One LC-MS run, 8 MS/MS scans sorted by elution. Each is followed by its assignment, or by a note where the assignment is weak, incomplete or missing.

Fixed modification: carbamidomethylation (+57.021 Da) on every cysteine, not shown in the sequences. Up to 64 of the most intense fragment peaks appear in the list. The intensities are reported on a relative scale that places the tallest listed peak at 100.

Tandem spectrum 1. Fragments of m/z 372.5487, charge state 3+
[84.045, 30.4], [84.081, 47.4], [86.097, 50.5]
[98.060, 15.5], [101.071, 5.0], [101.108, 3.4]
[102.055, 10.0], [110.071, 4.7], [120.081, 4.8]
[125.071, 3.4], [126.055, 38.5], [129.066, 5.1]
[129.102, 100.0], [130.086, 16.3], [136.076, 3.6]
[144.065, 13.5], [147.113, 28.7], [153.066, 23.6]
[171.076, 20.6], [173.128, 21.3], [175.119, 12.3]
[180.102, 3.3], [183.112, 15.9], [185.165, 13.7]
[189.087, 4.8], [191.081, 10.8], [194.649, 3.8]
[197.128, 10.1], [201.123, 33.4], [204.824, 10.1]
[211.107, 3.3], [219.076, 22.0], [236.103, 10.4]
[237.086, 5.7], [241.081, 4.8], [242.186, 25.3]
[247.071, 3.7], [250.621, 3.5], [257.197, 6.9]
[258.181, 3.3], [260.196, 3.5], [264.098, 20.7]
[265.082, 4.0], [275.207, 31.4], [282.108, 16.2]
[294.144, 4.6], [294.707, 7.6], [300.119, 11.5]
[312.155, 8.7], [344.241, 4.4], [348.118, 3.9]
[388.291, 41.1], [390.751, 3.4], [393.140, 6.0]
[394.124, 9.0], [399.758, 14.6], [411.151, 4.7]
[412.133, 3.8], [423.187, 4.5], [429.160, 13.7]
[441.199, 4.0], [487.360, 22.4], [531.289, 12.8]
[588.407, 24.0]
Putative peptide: (+42.01)-EQEVTVLKK
Probability: 0.80
Next best: none
Ion assignments: 147.113 -> y1, 275.207 -> y2, 388.291 -> y3, 194.649 -> y3^2+, 487.360 -> y4, 588.407 -> y5, 294.707 -> y5^2+, 344.241 -> y6^2+, 300.119 -> b2, 429.160 -> b3, 129.102 -> y1-18, 130.086 -> y1-17, 257.197 -> y2-18, 258.181 -> y2-17, 399.758 -> y7-18^2+, 282.108 -> b2-18, 411.151 -> b3-18, 412.133 -> b3-17, 144.065 -> a1, 84.045 -> imm E-18, 84.081 -> imm K-17, 86.097 -> imm L/I, 101.071 -> imm Q, 101.108 -> imm K, 102.055 -> imm E

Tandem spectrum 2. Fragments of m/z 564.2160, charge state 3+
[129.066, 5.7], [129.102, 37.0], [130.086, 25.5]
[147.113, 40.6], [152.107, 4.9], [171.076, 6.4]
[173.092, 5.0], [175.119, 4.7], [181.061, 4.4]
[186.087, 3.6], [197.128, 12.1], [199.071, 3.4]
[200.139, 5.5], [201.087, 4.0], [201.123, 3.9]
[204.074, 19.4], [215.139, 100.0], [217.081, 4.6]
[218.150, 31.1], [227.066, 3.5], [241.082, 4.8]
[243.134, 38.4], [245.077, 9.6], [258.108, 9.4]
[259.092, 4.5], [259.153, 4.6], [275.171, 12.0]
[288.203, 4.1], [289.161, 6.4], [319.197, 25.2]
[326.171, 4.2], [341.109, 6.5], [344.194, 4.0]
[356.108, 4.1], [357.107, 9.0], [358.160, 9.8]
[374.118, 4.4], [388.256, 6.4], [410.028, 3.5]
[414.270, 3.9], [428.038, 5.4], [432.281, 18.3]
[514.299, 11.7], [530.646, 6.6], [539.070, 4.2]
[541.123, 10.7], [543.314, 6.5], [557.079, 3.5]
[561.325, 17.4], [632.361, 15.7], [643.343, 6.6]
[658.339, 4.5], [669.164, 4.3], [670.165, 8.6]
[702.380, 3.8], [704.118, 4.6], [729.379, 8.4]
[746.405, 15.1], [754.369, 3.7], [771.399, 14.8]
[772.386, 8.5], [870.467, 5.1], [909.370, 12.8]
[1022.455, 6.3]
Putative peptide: LEDEEEM(+15.99)NAELTAK, carrying an iron(III) ion in place of three protons (+52.911 Da) at an undetermined site
Probability: 0.90
Next best: none
Ion assignments: 147.113 -> y1, 218.150 -> y2, 319.197 -> y3, 432.281 -> y4, 561.325 -> y5, 632.361 -> y6, 746.405 -> y7, 243.134 -> b2, 358.160 -> b3, 129.102 -> y1-18, 130.086 -> y1-17, 200.139 -> y2-18, 201.123 -> y2-17, 414.270 -> y4-18, 543.314 -> y5-18, 729.379 -> y7-17, 215.139 -> a2, 173.092 -> internal-TA, 186.087 -> internal-NA, 201.087 -> internal-AE, 217.081 -> internal-ED-28, 227.066 -> internal-ED-18, 241.082 -> internal-EE-18, 245.077 -> internal-ED, 259.092 -> internal-EE

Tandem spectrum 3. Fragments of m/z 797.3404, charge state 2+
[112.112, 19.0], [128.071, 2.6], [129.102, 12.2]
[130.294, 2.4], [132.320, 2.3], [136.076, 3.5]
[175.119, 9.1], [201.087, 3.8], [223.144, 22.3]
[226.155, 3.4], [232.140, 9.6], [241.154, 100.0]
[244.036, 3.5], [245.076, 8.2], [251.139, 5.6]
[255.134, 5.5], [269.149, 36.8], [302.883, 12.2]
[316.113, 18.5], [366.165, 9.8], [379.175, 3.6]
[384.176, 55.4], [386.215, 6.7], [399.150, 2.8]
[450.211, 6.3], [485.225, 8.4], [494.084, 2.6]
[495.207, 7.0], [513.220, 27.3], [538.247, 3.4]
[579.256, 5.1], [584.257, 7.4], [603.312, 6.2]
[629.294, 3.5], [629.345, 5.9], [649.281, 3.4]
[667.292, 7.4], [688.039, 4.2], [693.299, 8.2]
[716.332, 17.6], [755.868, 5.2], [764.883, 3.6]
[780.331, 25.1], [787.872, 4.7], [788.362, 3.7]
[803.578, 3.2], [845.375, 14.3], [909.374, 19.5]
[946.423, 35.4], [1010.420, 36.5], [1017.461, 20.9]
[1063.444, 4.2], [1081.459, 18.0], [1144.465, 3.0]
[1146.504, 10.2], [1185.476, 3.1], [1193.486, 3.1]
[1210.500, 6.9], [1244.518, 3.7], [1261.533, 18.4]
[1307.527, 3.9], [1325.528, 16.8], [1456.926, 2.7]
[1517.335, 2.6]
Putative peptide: (+26.02)-ELDEATESNEAM(+15.99)GR
Probability: 0.85
Next best: none
Ion assignments: 175.119 -> y1, 232.140 -> y2, 379.175 -> y3, 450.211 -> y4, 579.256 -> y5, 693.299 -> y6, 780.331 -> y7, 909.374 -> y8, 1010.420 -> y9, 1081.459 -> y10, 1210.500 -> y11, 1325.528 -> y12, 269.149 -> b2, 384.176 -> b3, 513.220 -> b4, 584.257 -> b5, 1144.465 -> b10, 386.215 -> y4-64, 716.332 -> y7-64, 845.375 -> y8-64, 946.423 -> y9-64, 1017.461 -> y10-64, 1063.444 -> y10-18, 1146.504 -> y11-64, 1261.533 -> y12-64, 1307.527 -> y12-18, 251.139 -> b2-18, 366.165 -> b3-18, 495.207 -> b4-18, 667.292 -> b6-18, 128.071 -> a1, 241.154 -> a2, 485.225 -> a4, 201.087 -> internal-EA, 245.076 -> internal-DE, 316.113 -> internal-DEA

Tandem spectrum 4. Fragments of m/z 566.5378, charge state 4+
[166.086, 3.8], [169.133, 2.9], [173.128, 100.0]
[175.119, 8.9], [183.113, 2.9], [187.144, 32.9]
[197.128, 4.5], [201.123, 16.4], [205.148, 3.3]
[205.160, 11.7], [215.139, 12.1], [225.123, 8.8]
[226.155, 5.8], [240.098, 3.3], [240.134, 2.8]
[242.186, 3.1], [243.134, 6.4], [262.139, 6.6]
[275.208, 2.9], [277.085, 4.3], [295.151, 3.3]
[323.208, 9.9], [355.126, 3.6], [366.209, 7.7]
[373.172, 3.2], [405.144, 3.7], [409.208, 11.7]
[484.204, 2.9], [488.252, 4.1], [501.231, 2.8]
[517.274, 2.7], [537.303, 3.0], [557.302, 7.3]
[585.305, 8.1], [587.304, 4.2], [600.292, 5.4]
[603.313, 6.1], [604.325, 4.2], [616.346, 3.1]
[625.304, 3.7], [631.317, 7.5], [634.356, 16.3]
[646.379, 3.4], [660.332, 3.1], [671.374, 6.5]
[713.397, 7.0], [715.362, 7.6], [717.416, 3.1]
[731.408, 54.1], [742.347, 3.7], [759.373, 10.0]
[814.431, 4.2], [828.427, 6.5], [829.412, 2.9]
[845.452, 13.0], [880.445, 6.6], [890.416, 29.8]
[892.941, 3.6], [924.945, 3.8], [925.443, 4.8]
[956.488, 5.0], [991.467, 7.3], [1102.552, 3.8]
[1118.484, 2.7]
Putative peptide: TVTIKEDQVM(+15.99)Q(+0.98)QNPPKFDK
Probability: 0.55
Next best: TVTIKEDQVM(+15.99)QQ(+0.98)NPPKFDK [0.40]
Ion assignments (top candidate): 262.139 -> y2, 409.208 -> y3, 537.303 -> y4, 634.356 -> y5, 731.408 -> y6, 366.209 -> y6^2+, 845.452 -> y7, 1102.552 -> y9, 625.304 -> y10^2+, 924.945 -> y15^2+, 201.123 -> b2, 616.346 -> y5-18, 713.397 -> y6-18, 828.427 -> y7-17, 956.488 -> y8-17, 892.941 -> y15-64^2+, 183.113 -> b2-18, 173.128 -> a2, 187.144 -> internal-TI-28, 197.128 -> internal-TI-18, 215.139 -> internal-TI, 226.155 -> internal-PK, 242.186 -> internal-IK, 277.085 -> internal-M(+15.99)Q(+0.98), 323.208 -> internal-PPK, 373.172 -> internal-KED, 405.144 -> internal-M(+15.99)Q(+0.98)Q, 488.252 -> internal-PKFD, 501.231 -> internal-KEDQ, 585.305 -> internal-PPKFD, 925.443 -> y15^2+ isotope

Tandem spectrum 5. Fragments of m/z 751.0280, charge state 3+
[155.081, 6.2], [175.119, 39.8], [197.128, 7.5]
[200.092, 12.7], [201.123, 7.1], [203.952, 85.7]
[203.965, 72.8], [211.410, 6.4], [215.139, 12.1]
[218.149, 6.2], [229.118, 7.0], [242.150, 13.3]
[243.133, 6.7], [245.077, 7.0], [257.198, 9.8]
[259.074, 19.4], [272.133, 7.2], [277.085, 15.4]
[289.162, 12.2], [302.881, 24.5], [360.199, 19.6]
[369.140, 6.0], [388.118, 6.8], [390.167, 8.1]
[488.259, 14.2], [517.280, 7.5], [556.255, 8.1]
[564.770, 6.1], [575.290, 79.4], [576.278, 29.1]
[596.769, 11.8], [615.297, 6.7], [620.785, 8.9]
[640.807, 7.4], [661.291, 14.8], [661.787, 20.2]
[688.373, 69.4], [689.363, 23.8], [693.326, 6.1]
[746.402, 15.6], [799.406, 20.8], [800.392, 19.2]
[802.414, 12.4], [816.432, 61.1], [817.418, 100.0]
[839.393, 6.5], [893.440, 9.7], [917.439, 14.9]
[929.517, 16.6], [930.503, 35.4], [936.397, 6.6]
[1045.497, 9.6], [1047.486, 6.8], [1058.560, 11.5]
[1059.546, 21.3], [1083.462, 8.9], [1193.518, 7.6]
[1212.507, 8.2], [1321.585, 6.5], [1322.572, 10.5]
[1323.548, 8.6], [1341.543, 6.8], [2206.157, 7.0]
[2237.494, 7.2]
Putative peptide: KKMEGDLNEM(+15.99)EIQ(+0.98)LSQANR
Probability: 0.65
Next best: KKMEGDLN(+0.98)EM(+15.99)EIQLSQANR [0.25]
Ion assignments (top candidate): 175.119 -> y1, 289.162 -> y2, 360.199 -> y3, 488.259 -> y4, 575.290 -> y5, 688.373 -> y6, 817.418 -> y7, 930.503 -> y8, 1059.546 -> y9, 839.393 -> y14^2+, 257.198 -> b2, 517.280 -> b4, 802.414 -> b7, 1045.497 -> b9, 596.769 -> b10^2+, 1321.585 -> b11, 661.291 -> b11^2+, 272.133 -> y2-17, 799.406 -> y7-18, 800.392 -> y7-17, 201.123 -> internal-LS, 215.139 -> internal-EI-28, 229.118 -> internal-DL, 243.133 -> internal-EI, 259.074 -> internal-EM(+15.99)-18, 277.085 -> internal-EM(+15.99), 390.167 -> internal-M(+15.99)EI, 661.787 -> b11^2+ isotope

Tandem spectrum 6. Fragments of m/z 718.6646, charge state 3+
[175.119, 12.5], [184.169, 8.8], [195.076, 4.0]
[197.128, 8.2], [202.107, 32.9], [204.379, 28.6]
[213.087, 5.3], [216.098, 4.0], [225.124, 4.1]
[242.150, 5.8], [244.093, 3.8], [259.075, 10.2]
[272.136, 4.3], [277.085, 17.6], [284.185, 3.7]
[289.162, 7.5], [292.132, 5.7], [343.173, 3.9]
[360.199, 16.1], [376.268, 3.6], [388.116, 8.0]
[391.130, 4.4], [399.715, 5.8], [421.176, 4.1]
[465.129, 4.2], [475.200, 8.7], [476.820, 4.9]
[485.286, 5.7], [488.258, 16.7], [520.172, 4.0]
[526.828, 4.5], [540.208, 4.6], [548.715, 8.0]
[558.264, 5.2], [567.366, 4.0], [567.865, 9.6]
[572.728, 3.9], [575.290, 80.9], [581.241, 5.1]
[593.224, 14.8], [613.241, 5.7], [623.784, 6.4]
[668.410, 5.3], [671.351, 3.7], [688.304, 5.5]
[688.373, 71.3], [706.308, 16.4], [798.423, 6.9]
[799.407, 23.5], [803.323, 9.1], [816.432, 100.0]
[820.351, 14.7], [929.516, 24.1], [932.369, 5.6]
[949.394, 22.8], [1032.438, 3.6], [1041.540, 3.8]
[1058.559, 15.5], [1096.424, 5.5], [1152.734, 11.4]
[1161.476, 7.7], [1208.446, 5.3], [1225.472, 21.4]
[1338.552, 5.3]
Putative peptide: KM(+31.99)EGDLNEM(+15.99)EIQLSQANR
Probability: 0.90
Next best: none
Ion assignments: 175.119 -> y1, 289.162 -> y2, 360.199 -> y3, 488.258 -> y4, 575.290 -> y5, 688.373 -> y6, 816.432 -> y7, 929.516 -> y8, 1058.559 -> y9, 292.132 -> b2, 421.176 -> b3, 593.224 -> b5, 706.308 -> b6, 820.351 -> b7, 949.394 -> b8, 475.200 -> b8^2+, 1096.424 -> b9, 548.715 -> b9^2+, 1225.472 -> b10, 613.241 -> b10^2+, 1338.552 -> b11, 272.136 -> y2-17, 343.173 -> y3-17, 558.264 -> y5-17, 671.351 -> y6-17, 798.423 -> y7-18, 799.407 -> y7-17, 399.715 -> y7-18^2+, 1041.540 -> y9-17, 803.323 -> b7-17, 932.369 -> b8-17, 540.208 -> b9-17^2+, 1161.476 -> b10-64, 1208.446 -> b10-17, 216.098 -> internal-SQ, 242.150 -> internal-IQ, 244.093 -> internal-NE, 259.075 -> internal-EM(+15.99)-18, 277.085 -> internal-EM(+15.99), 391.130 -> internal-NEM(+15.99), 465.129 -> internal-M(+31.99)EGD, 520.172 -> internal-NEM(+15.99)E

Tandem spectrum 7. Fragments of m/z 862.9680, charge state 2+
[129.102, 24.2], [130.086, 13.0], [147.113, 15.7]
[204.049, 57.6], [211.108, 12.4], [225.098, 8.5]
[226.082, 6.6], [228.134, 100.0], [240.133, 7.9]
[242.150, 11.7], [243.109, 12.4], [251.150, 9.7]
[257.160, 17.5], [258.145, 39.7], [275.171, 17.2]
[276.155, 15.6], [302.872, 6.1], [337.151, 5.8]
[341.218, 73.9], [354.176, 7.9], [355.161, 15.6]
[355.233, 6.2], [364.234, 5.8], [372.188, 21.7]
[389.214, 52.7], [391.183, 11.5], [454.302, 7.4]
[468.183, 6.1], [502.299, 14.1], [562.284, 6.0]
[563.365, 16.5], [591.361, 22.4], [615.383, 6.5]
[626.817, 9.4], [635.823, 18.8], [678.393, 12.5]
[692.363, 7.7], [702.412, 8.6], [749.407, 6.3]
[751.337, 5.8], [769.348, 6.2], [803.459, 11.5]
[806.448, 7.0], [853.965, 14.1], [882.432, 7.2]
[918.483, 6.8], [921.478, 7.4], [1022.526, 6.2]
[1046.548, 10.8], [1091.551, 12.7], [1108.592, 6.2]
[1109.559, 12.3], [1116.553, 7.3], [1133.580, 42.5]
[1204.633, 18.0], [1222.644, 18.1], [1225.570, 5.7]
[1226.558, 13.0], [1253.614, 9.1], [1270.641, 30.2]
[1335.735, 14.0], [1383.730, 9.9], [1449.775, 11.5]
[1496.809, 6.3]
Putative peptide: VQLLHSQN(+0.98)TSLINQK via the M+1 peak
Probability: 0.90
Next best: none
Ion assignments: 147.113 -> y1, 275.171 -> y2, 389.214 -> y3, 502.299 -> y4, 615.383 -> y5, 702.412 -> y6, 803.459 -> y7, 918.483 -> y8, 1046.548 -> y9, 1133.580 -> y10, 1270.641 -> y11, 635.823 -> y11^2+, 1383.730 -> y12, 692.363 -> y12^2+, 1496.809 -> y13, 228.134 -> b2, 341.218 -> b3, 454.302 -> b4, 591.361 -> b5, 678.393 -> b6, 806.448 -> b7, 921.478 -> b8, 1022.526 -> b9, 1109.559 -> b10, 1222.644 -> b11, 1335.735 -> b12, 1449.775 -> b13, 129.102 -> y1-18, 130.086 -> y1-17, 257.160 -> y2-18, 258.145 -> y2-17, 372.188 -> y3-17, 1116.553 -> y10-17, 1253.614 -> y11-17, 626.817 -> y11-18^2+, 211.108 -> b2-17, 1091.551 -> b10-18, 1204.633 -> b11-18, 563.365 -> a5, 853.965 -> precursor-17^2+, 225.098 -> internal-HS, 242.150 -> internal-QL, 243.109 -> internal-NQ, 251.150 -> internal-LH, 355.233 -> internal-QLL, 364.234 -> internal-LLH, 468.183 -> internal-HSQN(+0.98)

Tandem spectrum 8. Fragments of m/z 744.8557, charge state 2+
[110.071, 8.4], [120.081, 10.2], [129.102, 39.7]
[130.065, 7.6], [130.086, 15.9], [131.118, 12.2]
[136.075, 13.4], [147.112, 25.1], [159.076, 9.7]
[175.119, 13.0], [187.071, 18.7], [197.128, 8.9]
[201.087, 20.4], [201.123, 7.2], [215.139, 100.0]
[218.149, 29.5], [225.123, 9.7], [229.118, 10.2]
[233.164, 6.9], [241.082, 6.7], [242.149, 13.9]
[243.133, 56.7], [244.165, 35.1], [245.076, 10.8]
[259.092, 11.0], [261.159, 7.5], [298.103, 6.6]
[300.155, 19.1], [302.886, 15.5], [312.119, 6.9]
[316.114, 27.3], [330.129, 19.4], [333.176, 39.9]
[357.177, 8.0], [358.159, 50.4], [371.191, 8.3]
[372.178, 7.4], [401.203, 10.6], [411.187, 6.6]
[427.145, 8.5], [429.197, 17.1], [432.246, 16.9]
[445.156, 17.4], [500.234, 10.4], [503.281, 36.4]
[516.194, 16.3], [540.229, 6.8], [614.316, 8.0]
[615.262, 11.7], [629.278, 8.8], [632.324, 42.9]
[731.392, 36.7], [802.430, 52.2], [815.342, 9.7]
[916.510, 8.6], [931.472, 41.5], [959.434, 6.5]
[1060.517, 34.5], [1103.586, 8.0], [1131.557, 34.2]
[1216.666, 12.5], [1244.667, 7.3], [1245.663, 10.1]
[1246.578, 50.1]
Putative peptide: LQ(+0.98)DAEEAVEAVN(+0.98)AK
Probability: 0.95
Next best: none
Ion assignments: 147.112 -> y1, 218.149 -> y2, 333.176 -> y3, 432.246 -> y4, 503.281 -> y5, 632.324 -> y6, 731.392 -> y7, 802.430 -> y8, 931.472 -> y9, 1060.517 -> y10, 1131.557 -> y11, 1246.578 -> y12, 243.133 -> b2, 358.159 -> b3, 429.197 -> b4, 129.102 -> y1-18, 130.086 -> y1-17, 201.123 -> y2-17, 614.316 -> y6-18, 225.123 -> b2-18, 411.187 -> b4-18, 540.229 -> b5-18, 215.139 -> a2, 401.203 -> a4, 159.076 -> internal-DA-28, 187.071 -> internal-DA, 201.087 -> internal-AE, 229.118 -> internal-VE, 241.082 -> internal-EE-18, 245.076 -> internal-Q(+0.98)D, 259.092 -> internal-EE, 300.155 -> internal-EAV, 312.119 -> internal-AEE-18, 316.114 -> internal-Q(+0.98)DA, 330.129 -> internal-AEE, 357.177 -> internal-AVN(+0.98)A, 371.191 -> internal-AVEA, 445.156 -> internal-Q(+0.98)DAE

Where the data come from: Sample origin: Mus musculus. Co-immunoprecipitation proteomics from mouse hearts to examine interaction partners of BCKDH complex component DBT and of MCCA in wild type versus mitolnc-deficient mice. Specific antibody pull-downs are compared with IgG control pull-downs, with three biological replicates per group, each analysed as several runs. Experimental condition: treatment: IgG control pull-down. enzyme=trypsin. The mass spectrometer used was Q Exactive, with HCD as the fragmentation method.